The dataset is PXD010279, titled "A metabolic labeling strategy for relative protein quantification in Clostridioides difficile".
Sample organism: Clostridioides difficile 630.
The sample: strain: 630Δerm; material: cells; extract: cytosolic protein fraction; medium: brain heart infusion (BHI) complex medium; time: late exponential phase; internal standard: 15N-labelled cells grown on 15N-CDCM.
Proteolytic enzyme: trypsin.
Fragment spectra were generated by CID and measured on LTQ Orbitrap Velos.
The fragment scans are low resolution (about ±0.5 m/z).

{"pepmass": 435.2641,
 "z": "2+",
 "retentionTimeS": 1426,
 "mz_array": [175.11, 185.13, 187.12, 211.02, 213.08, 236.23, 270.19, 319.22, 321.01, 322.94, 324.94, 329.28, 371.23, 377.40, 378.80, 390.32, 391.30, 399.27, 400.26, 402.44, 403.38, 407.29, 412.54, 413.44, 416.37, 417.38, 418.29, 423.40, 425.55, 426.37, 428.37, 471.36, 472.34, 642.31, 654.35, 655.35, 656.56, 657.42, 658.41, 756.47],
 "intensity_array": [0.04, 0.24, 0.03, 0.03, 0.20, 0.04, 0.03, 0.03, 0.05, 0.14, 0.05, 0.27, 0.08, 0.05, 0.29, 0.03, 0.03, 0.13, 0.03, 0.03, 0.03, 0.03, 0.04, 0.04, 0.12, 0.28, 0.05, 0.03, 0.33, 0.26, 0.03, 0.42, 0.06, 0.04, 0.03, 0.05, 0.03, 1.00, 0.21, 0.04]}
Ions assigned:
175.11 → y1
471.36 → y4
236.23 → y4^2
657.42 → y6
329.28 → y6^2
756.47 → y7
378.80 → y7^2
213.08 → b2
270.19 → b3
399.27 → b4
185.13 → a2
371.23 → a4
400.26 → b4 isotope
472.34 → y4 isotope
658.41 → y6 isotope
Candidates:
  IVGEPAKR [very strong, 99%]
Modifications: none | Elemental formula: C38H68N12O11 | Monoisotopic mass: 868.5131 Da | Intensity explained: 63% | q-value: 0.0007 | Protein: Chaperone protein DnaK (dnaK, Q182E8) | Position in protein: 49-56 | Measured neutral mass: 868.514 Da | Residues the ladder does not order: P5-K7